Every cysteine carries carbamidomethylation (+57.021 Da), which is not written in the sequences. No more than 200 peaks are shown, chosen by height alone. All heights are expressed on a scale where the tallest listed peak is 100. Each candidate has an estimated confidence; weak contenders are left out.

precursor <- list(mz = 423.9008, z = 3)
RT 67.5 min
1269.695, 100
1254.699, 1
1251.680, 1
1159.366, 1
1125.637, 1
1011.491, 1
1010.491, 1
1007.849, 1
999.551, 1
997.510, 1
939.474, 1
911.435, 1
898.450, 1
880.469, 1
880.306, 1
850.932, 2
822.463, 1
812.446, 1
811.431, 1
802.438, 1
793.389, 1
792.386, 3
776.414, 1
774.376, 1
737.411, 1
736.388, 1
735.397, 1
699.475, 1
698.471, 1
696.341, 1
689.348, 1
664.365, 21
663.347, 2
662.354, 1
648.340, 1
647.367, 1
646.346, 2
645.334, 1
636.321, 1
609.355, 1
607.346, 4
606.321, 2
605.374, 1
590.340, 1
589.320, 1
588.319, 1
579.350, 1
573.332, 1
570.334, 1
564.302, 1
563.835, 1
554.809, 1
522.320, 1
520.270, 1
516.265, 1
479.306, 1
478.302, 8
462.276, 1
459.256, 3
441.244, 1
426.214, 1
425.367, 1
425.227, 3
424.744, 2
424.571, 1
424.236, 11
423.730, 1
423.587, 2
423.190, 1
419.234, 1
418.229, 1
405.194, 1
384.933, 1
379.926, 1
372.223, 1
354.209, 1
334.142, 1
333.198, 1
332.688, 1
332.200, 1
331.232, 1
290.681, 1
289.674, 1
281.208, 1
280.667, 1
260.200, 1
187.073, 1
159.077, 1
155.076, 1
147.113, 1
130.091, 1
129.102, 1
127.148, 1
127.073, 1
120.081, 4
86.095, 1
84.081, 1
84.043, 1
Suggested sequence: GSKVSFGEFALK
Certainty: 0.90
PTMs: none
Precursor error: +3.2 ppm
Explained intensity: 29%
Backbone bonds with an ion: 9 of 11
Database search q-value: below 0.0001
Protein match: Large ribosomal subunit protein uL16 (rplP, Q3K5Z5)
Species: Pseudomonas fluorescens
Neutral mass: 1268.681 Da
Labelled peaks: 84.043 = E-H2O immonium, 84.081 = K-NH3 immonium, 86.095 = L/I immonium, 120.081 = F immonium, 129.102 = y1-H2O, 147.113 = y1, 260.200 = y2, 331.232 = y3, 332.688 = y6²⁺, 354.209 = b4-H2O, 372.223 = b4, 418.229 = p-NH3³⁺, 441.244 = b5-H2O, 459.256 = b5, 478.302 = y4, 479.306 = y4 iso1, 554.809 = y10-NH3²⁺, 588.319 = b6-H2O, 606.321 = b6, 607.346 = y5, 645.334 = b7-H2O, 646.346 = y6-H2O, 663.347 = b7, 664.365 = y6, 774.376 = b8-H2O, 792.386 = b8, 793.389 = b8 iso1, 811.431 = y7, 880.469 = y8-H2O, 1010.491 = b10, 1011.491 = b10 iso1, 1125.637 = y10

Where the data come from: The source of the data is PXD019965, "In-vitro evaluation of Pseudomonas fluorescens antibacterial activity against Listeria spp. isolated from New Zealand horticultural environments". The sample comes from Pseudomonas fluorescens. Sample conditions: material: cells; medium: BHI broth; time: 24 h growth; extract: whole-cell lysate, tryptic digest. enzyme=trypsin. MS instrument: TripleTOF 6600.